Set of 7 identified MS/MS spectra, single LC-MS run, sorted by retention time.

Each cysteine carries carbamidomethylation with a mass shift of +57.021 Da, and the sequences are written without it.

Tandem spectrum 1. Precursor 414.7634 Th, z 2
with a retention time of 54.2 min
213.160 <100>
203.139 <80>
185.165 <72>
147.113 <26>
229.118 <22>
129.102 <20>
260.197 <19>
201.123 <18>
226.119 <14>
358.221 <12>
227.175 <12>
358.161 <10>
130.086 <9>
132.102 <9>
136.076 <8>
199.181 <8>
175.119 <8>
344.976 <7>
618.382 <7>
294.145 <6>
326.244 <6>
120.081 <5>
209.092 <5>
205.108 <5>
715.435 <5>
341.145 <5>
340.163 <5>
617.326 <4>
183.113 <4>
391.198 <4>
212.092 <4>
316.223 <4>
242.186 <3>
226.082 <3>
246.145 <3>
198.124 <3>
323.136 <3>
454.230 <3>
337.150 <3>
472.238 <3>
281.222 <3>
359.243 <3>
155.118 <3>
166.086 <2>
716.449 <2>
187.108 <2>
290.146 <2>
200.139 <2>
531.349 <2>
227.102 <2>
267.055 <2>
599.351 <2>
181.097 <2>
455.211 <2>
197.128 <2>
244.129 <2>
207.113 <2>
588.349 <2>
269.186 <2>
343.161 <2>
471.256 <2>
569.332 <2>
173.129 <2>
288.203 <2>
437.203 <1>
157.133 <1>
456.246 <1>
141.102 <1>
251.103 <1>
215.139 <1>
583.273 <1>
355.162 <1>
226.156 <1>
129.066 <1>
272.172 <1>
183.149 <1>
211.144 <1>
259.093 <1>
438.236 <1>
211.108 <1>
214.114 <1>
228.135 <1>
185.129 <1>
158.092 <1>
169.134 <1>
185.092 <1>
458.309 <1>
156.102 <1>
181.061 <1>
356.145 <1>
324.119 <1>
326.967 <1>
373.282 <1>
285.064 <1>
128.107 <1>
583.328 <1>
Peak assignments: 129.102 = y1-H2O, 130.086 = y1-NH3, 147.113 = y1, 183.149 = a2, 211.144 = b2, 242.186 = y2-H2O, 260.197 = y2, 358.221 = y7++, 373.282 = y3, 438.236 = b5-H2O, 456.246 = b5, 531.349 = y5, 569.332 = b6, 618.382 = y6, 715.435 = y7
Call: IPSGTILK [90%]
Mass error: +0.7 ppm

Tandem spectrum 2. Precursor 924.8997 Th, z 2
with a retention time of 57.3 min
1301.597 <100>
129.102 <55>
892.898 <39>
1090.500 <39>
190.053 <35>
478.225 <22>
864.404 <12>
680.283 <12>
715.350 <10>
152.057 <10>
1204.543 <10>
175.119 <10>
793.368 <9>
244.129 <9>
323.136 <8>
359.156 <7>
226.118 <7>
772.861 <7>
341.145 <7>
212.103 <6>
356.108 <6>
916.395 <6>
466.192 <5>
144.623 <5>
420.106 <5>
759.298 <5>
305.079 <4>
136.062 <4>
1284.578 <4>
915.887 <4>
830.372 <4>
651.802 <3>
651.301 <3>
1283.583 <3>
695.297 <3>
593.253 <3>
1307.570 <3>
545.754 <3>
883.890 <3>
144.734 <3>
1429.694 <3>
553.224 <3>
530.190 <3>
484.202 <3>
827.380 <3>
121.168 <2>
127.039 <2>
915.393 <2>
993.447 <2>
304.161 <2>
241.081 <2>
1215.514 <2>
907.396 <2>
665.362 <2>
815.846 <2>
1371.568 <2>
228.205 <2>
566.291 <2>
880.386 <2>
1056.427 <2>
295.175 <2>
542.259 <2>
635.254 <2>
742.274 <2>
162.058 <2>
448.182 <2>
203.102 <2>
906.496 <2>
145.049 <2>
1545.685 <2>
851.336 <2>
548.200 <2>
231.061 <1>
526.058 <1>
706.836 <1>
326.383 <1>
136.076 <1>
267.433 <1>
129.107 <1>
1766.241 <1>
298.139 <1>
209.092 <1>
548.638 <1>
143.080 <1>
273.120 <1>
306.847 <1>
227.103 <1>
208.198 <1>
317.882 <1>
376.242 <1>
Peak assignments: 162.058 = a1, 175.119 = y1, 190.053 = b1, 209.092 = int(PE-H2O), 212.103 = int(PN), 227.103 = int(PE), 231.061 = int(DD), 241.081 = b2-CH4SO, 244.129 = int(DK), 298.139 = int(PEA), 304.161 = y2, 305.079 = b2, 323.136 = int(NPE-H2O), 341.145 = int(NPE), 356.108 = b3-CH4SO, 359.156 = int(DDK), 420.106 = b3, 478.225 = y4, 484.202 = b4-CH4SO, 530.190 = b4-H2O, 545.754 = y10++, 548.200 = b4, 593.253 = y5, 651.301 = y12++, 651.802 = y12++ iso1, 680.283 = y6, 695.297 = b6-CH4SO, 706.836 = y13-NH3++, 715.350 = y13++, 742.274 = b6-NH3, 759.298 = b6, 772.861 = y14++, 793.368 = y7, 830.372 = y15++, 864.404 = y8, 892.898 = p-CH4SO++, 915.887 = p-H2O++, 916.395 = p-H2O++ iso1, 993.447 = y9, 1056.427 = b9, 1090.500 = y10, 1204.543 = y11, 1283.583 = y12-H2O, 1284.578 = y12-NH3, 1301.597 = y12, 1307.570 = b12-CH4SO, 1371.568 = b12, 1429.694 = y13
Call: (+42.01)-M(+15.99)DDKPNPEALSDSSER [99%]
Mass error: +0.3 ppm

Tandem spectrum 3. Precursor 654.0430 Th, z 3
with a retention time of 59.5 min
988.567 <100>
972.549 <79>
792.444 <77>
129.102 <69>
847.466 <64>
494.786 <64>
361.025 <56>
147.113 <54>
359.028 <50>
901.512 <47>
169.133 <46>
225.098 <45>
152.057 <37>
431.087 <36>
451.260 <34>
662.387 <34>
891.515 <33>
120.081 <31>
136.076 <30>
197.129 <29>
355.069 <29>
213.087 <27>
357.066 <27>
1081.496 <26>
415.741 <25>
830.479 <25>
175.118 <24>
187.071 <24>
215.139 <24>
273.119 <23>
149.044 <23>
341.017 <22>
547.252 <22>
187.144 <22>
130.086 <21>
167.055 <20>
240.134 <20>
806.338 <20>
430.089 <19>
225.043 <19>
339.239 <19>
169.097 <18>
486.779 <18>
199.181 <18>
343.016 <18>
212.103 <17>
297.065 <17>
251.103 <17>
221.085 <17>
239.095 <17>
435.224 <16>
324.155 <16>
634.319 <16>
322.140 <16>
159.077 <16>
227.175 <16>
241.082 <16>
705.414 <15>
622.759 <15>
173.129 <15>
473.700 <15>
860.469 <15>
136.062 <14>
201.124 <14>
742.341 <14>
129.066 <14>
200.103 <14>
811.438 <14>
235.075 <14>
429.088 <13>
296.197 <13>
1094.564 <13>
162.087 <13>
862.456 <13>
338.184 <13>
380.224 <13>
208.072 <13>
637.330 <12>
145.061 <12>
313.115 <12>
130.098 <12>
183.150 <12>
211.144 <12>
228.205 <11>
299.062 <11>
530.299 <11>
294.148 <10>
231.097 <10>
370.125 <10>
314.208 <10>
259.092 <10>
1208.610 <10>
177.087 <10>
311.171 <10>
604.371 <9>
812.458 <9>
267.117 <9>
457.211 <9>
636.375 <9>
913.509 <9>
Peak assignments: 129.102 = y1-H2O, 130.086 = y1-NH3, 147.113 = y1, 240.134 = int(PAA), 311.171 = int(PAAA), 324.155 = int(PPE), 339.239 = b3, 380.224 = b7++, 415.741 = b8++, 451.260 = b9++, 486.779 = b10++, 494.786 = y9++, 604.371 = y5, 662.387 = b6, 705.414 = y6, 792.444 = y7, 811.438 = y16++, 812.458 = b8-H2O, 830.479 = b8, 891.515 = y8, 901.512 = b9, 972.549 = b10, 988.567 = y9
Call: KPLPPEPAAAPVSTSELKK [99%]
Mass error: +1.6 ppm

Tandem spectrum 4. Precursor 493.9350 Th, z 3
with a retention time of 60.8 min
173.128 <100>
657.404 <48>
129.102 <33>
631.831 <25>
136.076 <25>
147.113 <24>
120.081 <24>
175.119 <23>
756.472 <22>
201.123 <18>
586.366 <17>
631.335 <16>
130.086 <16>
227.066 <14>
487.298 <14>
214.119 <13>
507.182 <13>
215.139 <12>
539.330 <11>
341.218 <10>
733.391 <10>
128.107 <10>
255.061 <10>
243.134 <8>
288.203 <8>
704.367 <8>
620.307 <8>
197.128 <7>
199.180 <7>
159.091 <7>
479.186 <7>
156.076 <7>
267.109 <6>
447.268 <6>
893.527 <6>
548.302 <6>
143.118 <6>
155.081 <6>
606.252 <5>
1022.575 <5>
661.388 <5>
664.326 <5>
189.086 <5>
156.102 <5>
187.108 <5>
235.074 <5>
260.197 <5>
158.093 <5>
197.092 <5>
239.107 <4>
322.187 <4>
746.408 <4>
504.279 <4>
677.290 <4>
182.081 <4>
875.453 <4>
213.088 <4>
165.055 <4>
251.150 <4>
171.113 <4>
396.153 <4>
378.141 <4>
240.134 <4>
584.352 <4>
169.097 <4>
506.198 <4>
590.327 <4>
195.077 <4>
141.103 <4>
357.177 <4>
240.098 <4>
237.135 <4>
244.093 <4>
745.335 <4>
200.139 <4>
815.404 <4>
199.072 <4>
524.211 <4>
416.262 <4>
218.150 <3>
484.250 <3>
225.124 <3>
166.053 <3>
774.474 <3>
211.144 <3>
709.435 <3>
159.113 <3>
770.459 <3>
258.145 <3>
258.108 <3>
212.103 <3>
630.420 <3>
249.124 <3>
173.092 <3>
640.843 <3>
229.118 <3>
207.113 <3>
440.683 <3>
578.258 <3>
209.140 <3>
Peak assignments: 158.093 = y1-NH3, 173.128 = a2, 175.119 = y1, 201.123 = b2, 288.203 = y2, 341.218 = int(VAVA), 378.141 = int(EEH-H2O), 396.153 = int(EEH), 416.262 = y3, 447.268 = y8++, 487.298 = y4, 524.211 = int(QEEH), 586.366 = y5, 631.335 = y11-H2O++, 631.831 = y11-NH3++, 657.404 = y6, 756.472 = y7, 893.527 = y8, 1022.575 = y9
Call: SLQEEHVAVAQLR [99%]
Mass error: -0.7 ppm

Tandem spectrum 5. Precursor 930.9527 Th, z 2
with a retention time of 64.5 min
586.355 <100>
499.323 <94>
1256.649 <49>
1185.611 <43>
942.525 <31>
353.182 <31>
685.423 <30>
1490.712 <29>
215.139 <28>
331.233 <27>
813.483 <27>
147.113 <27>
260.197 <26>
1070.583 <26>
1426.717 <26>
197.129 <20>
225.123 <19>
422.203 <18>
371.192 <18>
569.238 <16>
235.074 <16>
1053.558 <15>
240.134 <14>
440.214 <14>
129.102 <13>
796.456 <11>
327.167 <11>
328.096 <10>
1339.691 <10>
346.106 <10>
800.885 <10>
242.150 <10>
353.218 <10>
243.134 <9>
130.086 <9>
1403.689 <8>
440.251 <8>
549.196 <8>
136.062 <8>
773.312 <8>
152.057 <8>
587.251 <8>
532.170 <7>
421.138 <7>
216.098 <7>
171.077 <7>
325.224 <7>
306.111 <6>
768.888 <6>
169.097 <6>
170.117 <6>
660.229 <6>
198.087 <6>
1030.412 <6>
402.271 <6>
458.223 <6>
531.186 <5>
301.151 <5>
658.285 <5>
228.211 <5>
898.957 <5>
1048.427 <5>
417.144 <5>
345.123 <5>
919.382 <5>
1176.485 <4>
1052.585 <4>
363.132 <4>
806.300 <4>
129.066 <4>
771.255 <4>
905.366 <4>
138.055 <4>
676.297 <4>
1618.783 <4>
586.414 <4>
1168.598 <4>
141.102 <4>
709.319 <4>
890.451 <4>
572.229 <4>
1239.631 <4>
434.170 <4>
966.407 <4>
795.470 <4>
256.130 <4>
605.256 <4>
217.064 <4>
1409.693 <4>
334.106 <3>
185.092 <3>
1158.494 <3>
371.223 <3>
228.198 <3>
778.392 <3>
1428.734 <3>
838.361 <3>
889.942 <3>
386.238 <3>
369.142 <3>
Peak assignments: 129.102 = y1-H2O, 130.086 = y1-NH3, 141.102 = int(PA-CO), 147.113 = y1, 169.097 = int(PA), 185.092 = int(SP), 198.087 = int(QS-H2O), 215.139 = a2, 216.098 = int(QS), 217.064 = int(SM(+15.99)-H2O), 225.123 = b2-H2O, 235.074 = int(SM(+15.99)), 240.134 = int(PAA), 242.150 = int(LQ), 243.134 = b2, 256.130 = int(SPA), 260.197 = y2, 306.111 = int(SM(+15.99)A), 327.167 = int(SPAA), 331.233 = y3, 334.106 = int(M(+15.99)AD), 345.123 = int(QSM(+15.99)-H2O), 353.182 = b3-H2O, 353.218 = int(PAAI), 363.132 = int(QSM(+15.99)), 371.192 = b3, 402.271 = y4, 421.138 = int(SM(+15.99)AD), 434.170 = int(QSM(+15.99)A), 440.214 = b4-H2O, 458.223 = b4, 499.323 = y5, 586.355 = y6, 587.251 = b5-H2O, 605.256 = b5, 658.285 = b6-H2O, 676.297 = b6, 685.423 = y7, 773.312 = b7-H2O, 795.470 = y8-H2O, 796.456 = y8-NH3, 800.885 = y15-H2O++, 813.483 = y8, 898.957 = p-CH4SO++, 919.382 = b8, 942.525 = y9, 1030.412 = b9-H2O, 1048.427 = b9, 1053.558 = y10-NH3, 1070.583 = y10, 1176.485 = b10, 1185.611 = y11, 1239.631 = y12-NH3, 1256.649 = y12, 1339.691 = y13-CH4SO, 1403.689 = y13, 1426.717 = y14-CH4SO, 1490.712 = y14, 1618.783 = y15
Call: ELQSM(+15.99)ADQEQVSPAAIK [99%]
Mass error: -1.4 ppm

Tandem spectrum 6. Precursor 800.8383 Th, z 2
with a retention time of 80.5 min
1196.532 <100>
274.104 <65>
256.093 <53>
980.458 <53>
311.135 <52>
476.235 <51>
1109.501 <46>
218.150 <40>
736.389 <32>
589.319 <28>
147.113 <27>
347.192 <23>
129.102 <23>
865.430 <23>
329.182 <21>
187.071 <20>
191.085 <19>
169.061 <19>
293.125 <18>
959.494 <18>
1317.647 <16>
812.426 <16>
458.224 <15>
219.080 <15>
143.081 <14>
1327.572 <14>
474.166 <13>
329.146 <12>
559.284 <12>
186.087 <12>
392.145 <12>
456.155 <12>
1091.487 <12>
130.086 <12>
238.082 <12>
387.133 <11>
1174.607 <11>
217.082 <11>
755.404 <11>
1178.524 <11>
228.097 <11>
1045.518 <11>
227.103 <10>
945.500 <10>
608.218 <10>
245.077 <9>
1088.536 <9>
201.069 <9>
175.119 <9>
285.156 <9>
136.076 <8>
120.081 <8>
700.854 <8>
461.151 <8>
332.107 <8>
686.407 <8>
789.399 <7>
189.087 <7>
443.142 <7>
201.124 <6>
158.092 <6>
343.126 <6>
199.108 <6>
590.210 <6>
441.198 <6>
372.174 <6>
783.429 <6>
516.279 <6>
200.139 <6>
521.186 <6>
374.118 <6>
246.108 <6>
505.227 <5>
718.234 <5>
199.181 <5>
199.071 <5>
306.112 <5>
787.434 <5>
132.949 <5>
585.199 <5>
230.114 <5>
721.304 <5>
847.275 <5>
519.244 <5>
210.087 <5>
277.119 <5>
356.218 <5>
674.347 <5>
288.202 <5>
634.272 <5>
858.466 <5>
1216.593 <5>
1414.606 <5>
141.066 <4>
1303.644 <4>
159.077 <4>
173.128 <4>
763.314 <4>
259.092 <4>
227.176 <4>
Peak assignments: 120.081 = immonium F, 129.102 = y1-H2O, 130.086 = y1-NH3, 147.113 = y1, 159.077 = a2, 169.061 = b2-H2O, 187.071 = b2, 189.087 = int(SE-CO), 191.085 = int(SM-CO), 199.071 = int(SE-H2O), 200.139 = y2-H2O, 201.069 = int(SM-H2O), 201.124 = y2-NH3, 217.082 = int(SE), 218.150 = y2, 219.080 = int(SM), 245.077 = int(ED), 246.108 = a3, 256.093 = b3-H2O, 259.092 = int(EE), 274.104 = b3, 277.119 = int(EF), 306.112 = int(SMS), 329.182 = y3-H2O, 332.107 = int(SED), 347.192 = y3, 372.174 = int(IEE), 374.118 = int(EDE), 387.133 = b4-H2O, 392.145 = int(DEF), 458.224 = y4-H2O, 461.151 = int(SEDE), 474.166 = b5-H2O, 476.235 = y4, 505.227 = int(DEFI), 519.244 = int(EFIE), 521.186 = int(EDEF), 589.319 = y5, 718.234 = b7-H2O, 736.389 = y6, 847.275 = b8-H2O, 865.430 = y7, 980.458 = y8, 1091.487 = y9-H2O, 1109.501 = y9, 1178.524 = y10-H2O, 1196.532 = y10, 1327.572 = y11, 1414.606 = y12
Call: EGSMSEDEFIEEAK [99%]
Mass error: +0.6 ppm

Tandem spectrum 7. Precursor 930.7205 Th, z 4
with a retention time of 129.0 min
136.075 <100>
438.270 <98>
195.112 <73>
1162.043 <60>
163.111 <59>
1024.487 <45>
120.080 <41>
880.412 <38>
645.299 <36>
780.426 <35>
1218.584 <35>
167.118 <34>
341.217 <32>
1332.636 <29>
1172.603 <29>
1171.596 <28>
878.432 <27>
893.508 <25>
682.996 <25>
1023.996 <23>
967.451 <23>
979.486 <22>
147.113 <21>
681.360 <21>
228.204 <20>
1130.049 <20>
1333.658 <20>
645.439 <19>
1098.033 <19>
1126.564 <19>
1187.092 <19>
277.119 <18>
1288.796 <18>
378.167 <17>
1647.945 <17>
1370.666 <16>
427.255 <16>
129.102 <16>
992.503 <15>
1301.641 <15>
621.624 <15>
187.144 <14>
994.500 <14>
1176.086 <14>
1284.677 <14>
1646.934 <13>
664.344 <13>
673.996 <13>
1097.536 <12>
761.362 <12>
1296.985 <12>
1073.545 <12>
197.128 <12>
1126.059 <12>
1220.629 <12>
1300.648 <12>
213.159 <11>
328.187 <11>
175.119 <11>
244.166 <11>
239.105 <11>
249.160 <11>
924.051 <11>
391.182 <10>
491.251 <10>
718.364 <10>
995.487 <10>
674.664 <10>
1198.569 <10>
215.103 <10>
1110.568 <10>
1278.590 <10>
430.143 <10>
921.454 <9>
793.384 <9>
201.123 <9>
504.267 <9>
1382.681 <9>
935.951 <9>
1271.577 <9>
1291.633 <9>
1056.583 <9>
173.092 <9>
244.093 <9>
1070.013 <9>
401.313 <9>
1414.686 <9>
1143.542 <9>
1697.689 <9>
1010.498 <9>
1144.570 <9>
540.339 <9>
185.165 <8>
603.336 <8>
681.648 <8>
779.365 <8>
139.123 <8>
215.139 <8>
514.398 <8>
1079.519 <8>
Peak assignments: 120.080 = immonium F, 129.102 = y1-H2O, 136.075 = immonium Y, 147.113 = y1, 244.166 = y2, 341.217 = y3, 438.270 = y4, 491.251 = int(DYIV), 621.624 = b17+++, 645.299 = b18+++, 681.360 = y6, 682.996 = b19+++, 761.362 = b14++, 780.426 = y7, 893.508 = y8, 967.451 = b18++, 994.500 = y17-NH3++, 1023.996 = b19++, 1056.583 = y9, 1097.536 = b20++, 1098.033 = b20++ iso1, 1162.043 = b21++, 1171.596 = y10, 1172.603 = y10 iso1, 1218.584 = b22++, 1278.590 = b12, 1284.677 = y11, 1332.636 = b24++
Call: TPGRPLSSYGM(+15.99)DSRPPM(+15.99)AIFELLDYIVNEPPPK [98%]
Mass error: +4.1 ppm

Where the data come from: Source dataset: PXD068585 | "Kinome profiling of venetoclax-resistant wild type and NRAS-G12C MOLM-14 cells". The sample was obtained from Homo sapiens. The study asks how acute myeloid leukemia cells become resistant to venetoclax and gilteritinib, with RAS pathway stimulation as the suspected cause. Kinome profiling by multiplexed kinase inhibitor bead enrichment compared MOLM-14 cells with wild type or G12C-mutant NRAS, either treatment-naive or venetoclax resistant. Recorded for this sample: strain: MOLM-14; material: cells; genotype: NRAS G12C; extract: multiplexed kinase inhibitor bead enrichment. Digestion enzyme: trypsin. Which instrument and fragmentation? Q Exactive HF and HCD.